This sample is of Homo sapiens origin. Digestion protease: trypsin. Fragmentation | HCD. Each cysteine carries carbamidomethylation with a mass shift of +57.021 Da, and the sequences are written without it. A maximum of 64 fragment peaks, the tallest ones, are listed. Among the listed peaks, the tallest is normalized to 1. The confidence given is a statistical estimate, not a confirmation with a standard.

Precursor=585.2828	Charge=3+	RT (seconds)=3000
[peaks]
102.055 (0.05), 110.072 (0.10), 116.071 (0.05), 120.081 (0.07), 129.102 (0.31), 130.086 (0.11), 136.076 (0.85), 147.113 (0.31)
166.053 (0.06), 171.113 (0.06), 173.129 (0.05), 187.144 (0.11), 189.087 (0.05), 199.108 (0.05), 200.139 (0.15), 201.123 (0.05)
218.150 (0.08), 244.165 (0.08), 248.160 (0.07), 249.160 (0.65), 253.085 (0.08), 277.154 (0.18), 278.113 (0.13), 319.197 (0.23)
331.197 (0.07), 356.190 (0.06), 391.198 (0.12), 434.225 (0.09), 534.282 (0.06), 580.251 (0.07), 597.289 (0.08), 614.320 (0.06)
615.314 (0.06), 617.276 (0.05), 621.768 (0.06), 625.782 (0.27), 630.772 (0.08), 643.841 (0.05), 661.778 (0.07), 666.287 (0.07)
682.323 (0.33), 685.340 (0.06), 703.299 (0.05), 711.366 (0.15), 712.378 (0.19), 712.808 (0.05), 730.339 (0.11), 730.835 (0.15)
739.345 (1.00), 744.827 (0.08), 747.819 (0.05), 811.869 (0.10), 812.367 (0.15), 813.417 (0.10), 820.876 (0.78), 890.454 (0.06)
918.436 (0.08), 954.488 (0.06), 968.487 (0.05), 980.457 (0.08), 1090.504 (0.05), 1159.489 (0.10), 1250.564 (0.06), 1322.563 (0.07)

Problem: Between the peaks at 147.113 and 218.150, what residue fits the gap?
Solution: gap=71.037; residue=alanine (A); residue mass=71.037

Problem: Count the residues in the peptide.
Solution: Residues: 14.

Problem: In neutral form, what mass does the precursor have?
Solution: The calculation (m/z − 1.00728) × 3 returns 1752.827 Da.

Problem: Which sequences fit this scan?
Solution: IYNLCAERHYDTAK, probability 99%

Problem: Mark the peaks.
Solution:
102.055,imm(E)
110.072,imm(H)
129.102,y1-H2O
130.086,y1-NH3
136.076,imm(Y)
147.113,y1
200.139,y2-H2O
201.123,y2-NH3
218.150,y2
249.160,a2
277.154,b2
278.113,int(YN)
319.197,y3
391.198,b3
434.225,y4
597.289,y5
625.782,y10++
682.323,y11++
730.339,y12-H2O++
730.835,y12-NH3++
739.345,y12++
811.869,y13-H2O++
812.367,y13-NH3++
820.876,y13++
890.454,y7
1250.564,y10

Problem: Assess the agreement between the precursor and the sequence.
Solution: Taking 585.2824 as the calculated m/z, the error equals +0.7 ppm.